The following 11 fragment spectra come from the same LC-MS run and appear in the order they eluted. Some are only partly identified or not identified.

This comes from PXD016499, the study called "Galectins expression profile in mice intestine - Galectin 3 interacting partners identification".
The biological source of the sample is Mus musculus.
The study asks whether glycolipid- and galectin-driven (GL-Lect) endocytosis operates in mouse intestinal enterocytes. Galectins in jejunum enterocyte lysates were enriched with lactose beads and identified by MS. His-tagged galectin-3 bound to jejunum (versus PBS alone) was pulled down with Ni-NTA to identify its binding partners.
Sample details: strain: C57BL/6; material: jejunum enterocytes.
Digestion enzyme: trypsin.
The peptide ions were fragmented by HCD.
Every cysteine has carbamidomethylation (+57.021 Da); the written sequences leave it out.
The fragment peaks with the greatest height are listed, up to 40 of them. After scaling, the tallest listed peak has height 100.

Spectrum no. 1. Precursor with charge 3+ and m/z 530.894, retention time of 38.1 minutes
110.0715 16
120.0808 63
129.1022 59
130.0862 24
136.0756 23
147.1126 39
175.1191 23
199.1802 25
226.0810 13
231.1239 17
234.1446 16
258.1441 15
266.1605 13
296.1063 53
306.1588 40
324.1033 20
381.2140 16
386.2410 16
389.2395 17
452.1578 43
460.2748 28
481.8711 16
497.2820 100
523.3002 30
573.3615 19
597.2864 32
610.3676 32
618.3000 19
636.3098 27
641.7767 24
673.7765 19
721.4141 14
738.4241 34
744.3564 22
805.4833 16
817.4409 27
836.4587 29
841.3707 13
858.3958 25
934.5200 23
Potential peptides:
* FPAM[Oxidation]SDAYDRDMR (90%)
Elemental formula: C66H99N19O23S2
Theoretical neutral mass: 1589.6603 Da
Assignments:
120.0808 imm F
136.0756 imm Y
175.1191 y1+
306.1588 y2+
481.8711 y12+++
641.7767 y11-CH4SO++
673.7765 y11++
Probably mixed in: KHPDASVNFSEFSK (3+), giving y1+ 147.1126, y2+ 234.1446, b2+ 266.1605, y3+ 381.2140, y5+ 597.2864, b6+ 636.3098, y6+ 744.3564, y7+ 858.3958

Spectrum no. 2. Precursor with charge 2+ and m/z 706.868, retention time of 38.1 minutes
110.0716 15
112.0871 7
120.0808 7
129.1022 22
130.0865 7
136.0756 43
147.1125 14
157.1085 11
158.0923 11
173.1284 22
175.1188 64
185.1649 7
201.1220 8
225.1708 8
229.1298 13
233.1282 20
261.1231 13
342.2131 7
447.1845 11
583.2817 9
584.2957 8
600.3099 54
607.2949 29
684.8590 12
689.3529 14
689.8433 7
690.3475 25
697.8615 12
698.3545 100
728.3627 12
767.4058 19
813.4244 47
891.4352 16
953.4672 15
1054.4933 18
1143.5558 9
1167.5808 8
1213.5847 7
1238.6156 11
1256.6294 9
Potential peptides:
* RINTDQYYLAR (99%)
Elemental formula: C62H97N19O19
Theoretical neutral mass: 1411.7208 Da
Protein match: Sucrase-isomaltase, intestinal (Mgam, A0A571BF69)
Residues: 3520-3530
Assignments:
112.0871 imm R-NH3
136.0756 imm Y
157.1085 y1-H2O+
158.0923 y1-NH3+
175.1188 y1+
229.1298 y2-NH3+
342.2131 y3-NH3+
583.2817 b5-NH3+
584.2957 b9++
600.3099 b5+
697.8615 precursor-H2O++
698.3545 precursor-NH3++
728.3627 b6+
813.4244 y6+
891.4352 b7+
1054.4933 b8+
1143.5558 y9+
1167.5808 b9+
1238.6156 b10+
1256.6294 y10+

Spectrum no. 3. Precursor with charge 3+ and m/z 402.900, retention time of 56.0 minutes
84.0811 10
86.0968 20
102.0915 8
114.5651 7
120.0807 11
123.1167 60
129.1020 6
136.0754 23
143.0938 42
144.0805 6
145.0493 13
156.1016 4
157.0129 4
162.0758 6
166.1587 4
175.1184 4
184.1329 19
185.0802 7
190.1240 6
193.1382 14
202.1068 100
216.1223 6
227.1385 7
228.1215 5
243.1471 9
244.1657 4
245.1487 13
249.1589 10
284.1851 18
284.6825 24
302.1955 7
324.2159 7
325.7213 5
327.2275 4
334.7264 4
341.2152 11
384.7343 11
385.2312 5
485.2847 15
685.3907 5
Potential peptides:
* LYLEWINKK (60%)
Assignments:
84.0811 imm K-NH3
86.0968 imm L/I
129.1020 y1-H2O+
136.0754 imm Y
249.1589 a2+

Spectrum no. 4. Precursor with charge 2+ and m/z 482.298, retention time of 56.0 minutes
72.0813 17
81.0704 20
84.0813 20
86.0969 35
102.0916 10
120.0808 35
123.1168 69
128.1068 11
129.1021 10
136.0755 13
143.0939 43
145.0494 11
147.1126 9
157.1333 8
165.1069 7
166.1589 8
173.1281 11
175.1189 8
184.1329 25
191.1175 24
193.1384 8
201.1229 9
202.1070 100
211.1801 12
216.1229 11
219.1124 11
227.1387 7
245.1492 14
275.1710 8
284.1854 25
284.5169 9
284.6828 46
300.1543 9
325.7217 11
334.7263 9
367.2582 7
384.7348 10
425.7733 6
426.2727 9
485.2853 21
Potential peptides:
* VTLYIVAGK (90%)
Elemental formula: C46H78N10O12
Theoretical neutral mass: 962.5801 Da
Protein match: E3 ubiquitin-protein ligase TRIM31 (Trim31, Q8R0K2)
Residues: 355-363
Assignments:
72.0813 imm V
84.0813 imm K-NH3
86.0969 imm L/I
129.1021 y1-H2O+
136.0755 imm Y
147.1126 y1+
173.1281 a2+
201.1229 b2+
275.1710 y3+

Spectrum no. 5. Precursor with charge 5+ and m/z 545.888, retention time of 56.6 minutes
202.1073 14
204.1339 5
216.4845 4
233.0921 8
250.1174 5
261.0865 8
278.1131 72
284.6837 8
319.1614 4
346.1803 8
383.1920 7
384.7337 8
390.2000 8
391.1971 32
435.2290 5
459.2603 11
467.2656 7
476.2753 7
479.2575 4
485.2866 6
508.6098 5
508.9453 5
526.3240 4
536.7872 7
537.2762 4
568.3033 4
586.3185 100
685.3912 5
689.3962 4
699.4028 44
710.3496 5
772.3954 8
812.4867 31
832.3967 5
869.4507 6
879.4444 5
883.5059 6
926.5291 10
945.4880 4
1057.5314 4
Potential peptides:
* RLLSHGVTSFCPTLVTSPPEVYHK (60%)
Assignments:
435.2290 y7++
467.2656 b9-H2O++
476.2753 b9++
772.3954 y6+
869.4507 y7+
1057.5314 y9+
Probably mixed in: YNILPVADGK (2+), giving y2+ 204.1339, b2+ 278.1131, y3+ 319.1614, y4+ 390.2000, b3+ 391.1971, y6+ 586.3185, y7+ 699.4028, y8+ 812.4867, y9+ 926.5291

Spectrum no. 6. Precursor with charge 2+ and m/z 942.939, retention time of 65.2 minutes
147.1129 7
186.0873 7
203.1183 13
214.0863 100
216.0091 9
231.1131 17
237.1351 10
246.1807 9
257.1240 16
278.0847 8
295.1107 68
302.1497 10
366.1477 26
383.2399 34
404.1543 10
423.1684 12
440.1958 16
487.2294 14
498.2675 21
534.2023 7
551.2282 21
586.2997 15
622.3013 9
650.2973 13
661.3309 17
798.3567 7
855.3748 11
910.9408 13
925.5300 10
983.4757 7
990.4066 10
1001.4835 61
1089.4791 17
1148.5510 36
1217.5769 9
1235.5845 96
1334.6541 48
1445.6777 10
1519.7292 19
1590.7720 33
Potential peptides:
* FM[Oxidation]AGQVSFGPWYDHVK (99%)
Elemental formula: C89H121N21O23S
Theoretical neutral mass: 1883.8665 Da
Protein match: Sulfotransferase 1 family member D1 (Sult1d1, Q3UZZ6)
Residues: 162-177
Assignments:
147.1129 y1+
186.0873 int. GQ
231.1131 b2-CH4SO+
237.1351 int. HV
246.1807 y2+
257.1240 int. AGQ
295.1107 b2+
302.1497 b3-CH4SO+
366.1477 b3+
383.2399 y3+
423.1684 b4+
487.2294 b5-CH4SO+
498.2675 y4+
534.2023 b5-NH3+
551.2282 b5+
586.2997 b6-CH4SO+
622.3013 a6+
650.2973 b6+
661.3309 y5+
798.3567 int. PWYDHV
910.9408 precursor-CH4SO++
983.4757 y8-H2O+
1001.4835 y8+
1148.5510 y9+
1217.5769 y10-H2O+
1235.5845 y10+
1334.6541 y11+
1445.6777 y12-NH3+
1519.7292 y13+
1590.7720 y14+

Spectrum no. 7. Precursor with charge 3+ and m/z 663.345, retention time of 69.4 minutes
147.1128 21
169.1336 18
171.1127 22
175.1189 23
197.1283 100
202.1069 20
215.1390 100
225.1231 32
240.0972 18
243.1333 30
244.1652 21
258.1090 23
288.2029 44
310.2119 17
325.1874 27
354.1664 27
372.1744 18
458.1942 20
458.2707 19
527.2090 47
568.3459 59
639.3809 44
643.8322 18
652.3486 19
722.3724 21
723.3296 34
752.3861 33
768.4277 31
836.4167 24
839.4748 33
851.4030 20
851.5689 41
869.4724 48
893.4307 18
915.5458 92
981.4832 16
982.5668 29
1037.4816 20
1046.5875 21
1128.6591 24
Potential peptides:
* EIEIAEQEMPALM[Oxidation]ALRK (90%)
Elemental formula: C85H146N22O28S2
Theoretical neutral mass: 1987.0118 Da
Protein match: Putative adenosylhomocysteinase 3 (Ahcyl2, Q68FL4)
Residues: 202-218
Assignments:
147.1128 y1+
215.1390 a2+
225.1231 b2-H2O+
243.1333 b2+
354.1664 b3-H2O+
372.1744 b3+
458.2707 y8++
643.8322 y11-NH3++
652.3486 y11++
752.3861 y13++
915.5458 y8+
1046.5875 y9+

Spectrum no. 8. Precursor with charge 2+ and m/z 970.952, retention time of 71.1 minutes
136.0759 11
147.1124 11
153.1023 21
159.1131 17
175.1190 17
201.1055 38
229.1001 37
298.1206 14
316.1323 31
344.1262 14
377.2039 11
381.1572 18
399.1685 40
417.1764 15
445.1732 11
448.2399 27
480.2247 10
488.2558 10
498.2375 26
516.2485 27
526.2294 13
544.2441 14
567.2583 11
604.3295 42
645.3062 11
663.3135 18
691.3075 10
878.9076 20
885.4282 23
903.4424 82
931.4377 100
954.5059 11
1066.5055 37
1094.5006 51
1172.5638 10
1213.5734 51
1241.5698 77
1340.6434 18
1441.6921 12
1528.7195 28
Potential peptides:
* TAHSEMIGYWTVEFGGR (60%)
Assignments:
136.0759 imm Y
175.1190 y1+
526.2294 b5+

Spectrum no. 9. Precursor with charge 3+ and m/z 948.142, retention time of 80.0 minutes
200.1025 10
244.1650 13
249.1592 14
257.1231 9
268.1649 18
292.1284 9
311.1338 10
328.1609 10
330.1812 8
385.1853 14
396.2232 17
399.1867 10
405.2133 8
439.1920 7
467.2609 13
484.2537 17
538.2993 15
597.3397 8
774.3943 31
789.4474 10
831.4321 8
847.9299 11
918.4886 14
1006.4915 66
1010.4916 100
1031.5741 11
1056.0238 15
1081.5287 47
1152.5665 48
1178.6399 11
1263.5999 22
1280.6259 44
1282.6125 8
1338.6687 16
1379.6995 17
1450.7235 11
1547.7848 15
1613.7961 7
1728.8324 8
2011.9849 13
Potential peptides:
* LYQQAQVPSVDFQCFLETNEGLKK (90%)
Elemental formula: C127H196N32O40S
Theoretical neutral mass: 2841.4007 Da
Protein match: Trimethyllysine dioxygenase, mitochondrial (Tmlhe, Q91ZE0)
Residues: 156-179
Assignments:
249.1592 a2+
328.1609 int. QQA
396.2232 int. AQVP
399.1867 int. PSVD
405.2133 b3+
789.4474 y7+
831.4321 b7+
918.4886 y8+
1006.4915 y17++
1031.5741 y9+
1056.0238 y18++
1178.6399 y10+
1338.6687 y11+
1613.7961 y13+
1728.8324 y14+
2011.9849 y17+
Probably mixed in: ISFPAVQAAPSFSNSFPK (2+), giving y2+ 244.1650, y9+ 1010.4916, y10+ 1081.5287, y11+ 1152.5665, y12+ 1280.6259, y13+ 1379.6995, y14+ 1450.7235, y15+ 1547.7848

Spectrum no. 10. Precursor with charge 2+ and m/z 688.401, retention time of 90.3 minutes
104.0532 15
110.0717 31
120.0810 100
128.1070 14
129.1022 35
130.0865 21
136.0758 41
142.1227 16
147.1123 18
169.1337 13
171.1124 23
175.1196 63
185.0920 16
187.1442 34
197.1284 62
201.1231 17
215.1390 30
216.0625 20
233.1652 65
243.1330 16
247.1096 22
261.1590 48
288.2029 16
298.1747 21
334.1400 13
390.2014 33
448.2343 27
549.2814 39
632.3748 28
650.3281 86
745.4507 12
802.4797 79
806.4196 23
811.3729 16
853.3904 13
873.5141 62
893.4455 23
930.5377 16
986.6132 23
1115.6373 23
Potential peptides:
* FLELAGLSSLVAR (99%)
Elemental formula: C63H106N16O18
Theoretical neutral mass: 1374.7871 Da
Protein match: Lysosomal cobalamin transporter ABCD4 (Abcd4, O89016)
Residues: 496-508
Assignments:
120.0810 imm F
171.1124 int. GL
175.1196 y1+
201.1231 int. LS
215.1390 int. LE-CO
233.1652 a2+
243.1330 int. LE
261.1590 b2+
390.2014 b3+
632.3748 y6+
745.4507 y7+
802.4797 y8+
873.5141 y9+
986.6132 y10+
1115.6373 y11+

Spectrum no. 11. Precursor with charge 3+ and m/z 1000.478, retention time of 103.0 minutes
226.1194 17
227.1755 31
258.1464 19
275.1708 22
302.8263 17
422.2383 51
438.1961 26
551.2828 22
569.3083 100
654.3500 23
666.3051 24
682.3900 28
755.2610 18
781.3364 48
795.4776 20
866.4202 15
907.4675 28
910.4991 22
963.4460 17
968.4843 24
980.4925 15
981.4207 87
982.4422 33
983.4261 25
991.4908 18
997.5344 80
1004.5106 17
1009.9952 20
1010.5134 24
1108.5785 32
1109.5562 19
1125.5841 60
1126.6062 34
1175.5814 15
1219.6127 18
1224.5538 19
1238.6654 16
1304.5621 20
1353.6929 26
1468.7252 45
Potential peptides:
* IISFEEM[Oxidation]DPPENIDDIQSDLIFFQK (99%)
Elemental formula: C135H203N29O46S
Theoretical neutral mass: 2998.4158 Da
Protein match: Interleukin-18 (Il18, P70380)
Residues: 114-138
Assignments:
227.1755 b2+
258.1464 y2-NH3+
275.1708 y2+
422.2383 y3+
438.1961 int. PPEN
551.2828 int. PPENI
569.3083 y4+
666.3051 int. PPENID
682.3900 y5+
795.4776 y6+
910.4991 y7+
980.4925 y8-NH3+
981.4207 b8+
997.5344 y8+
1009.9952 y17++
1108.5785 y9-NH3+
1125.5841 y9+
1238.6654 y10+
1304.5621 b11+
1353.6929 y11+
1468.7252 y12+